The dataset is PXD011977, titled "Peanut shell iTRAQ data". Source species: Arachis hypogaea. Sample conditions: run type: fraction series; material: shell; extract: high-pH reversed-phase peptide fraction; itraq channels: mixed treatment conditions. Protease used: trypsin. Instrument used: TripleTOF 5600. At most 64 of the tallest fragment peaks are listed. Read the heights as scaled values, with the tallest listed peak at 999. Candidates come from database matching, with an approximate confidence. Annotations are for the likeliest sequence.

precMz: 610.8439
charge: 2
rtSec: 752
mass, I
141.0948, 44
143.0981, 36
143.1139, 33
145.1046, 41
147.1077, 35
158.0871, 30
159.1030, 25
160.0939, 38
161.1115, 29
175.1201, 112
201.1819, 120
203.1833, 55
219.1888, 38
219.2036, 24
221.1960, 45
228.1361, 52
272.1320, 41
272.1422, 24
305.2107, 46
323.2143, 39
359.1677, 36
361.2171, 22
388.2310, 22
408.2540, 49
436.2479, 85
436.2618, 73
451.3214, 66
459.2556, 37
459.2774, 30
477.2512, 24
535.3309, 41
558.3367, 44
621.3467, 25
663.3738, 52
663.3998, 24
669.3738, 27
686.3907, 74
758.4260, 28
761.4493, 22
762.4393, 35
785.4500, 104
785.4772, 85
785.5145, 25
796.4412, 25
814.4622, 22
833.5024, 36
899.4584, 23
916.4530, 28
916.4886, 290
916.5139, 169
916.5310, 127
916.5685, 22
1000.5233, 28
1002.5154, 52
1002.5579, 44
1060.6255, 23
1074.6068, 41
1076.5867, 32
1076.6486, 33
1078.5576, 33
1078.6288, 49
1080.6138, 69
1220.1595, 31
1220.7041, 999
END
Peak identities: 175.1201 y1 | 272.1320 y2-NH3 | 305.2107 intact tag | 388.2310 y3 | 408.2540 a1 | 436.2479 b1 | 535.3309 b2 | 558.3367 y5 | 663.3738 b3 | 669.3738 y6-NH3 | 686.3907 y6 | 762.4393 b4 | 785.4500 y7 | 1220.7041 p
Proposed peptides:
1. (itraq8)-MVQVAVNR | high, 99%
Molecular formula: C45[13C]7H93N16[15N]O14S
Monoisotopic mass: 1219.7014 Da
Precursor error: -23.0 ppm
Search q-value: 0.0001
Neutral mass: 1219.673 Da
Residues the ladder does not order: V6-N7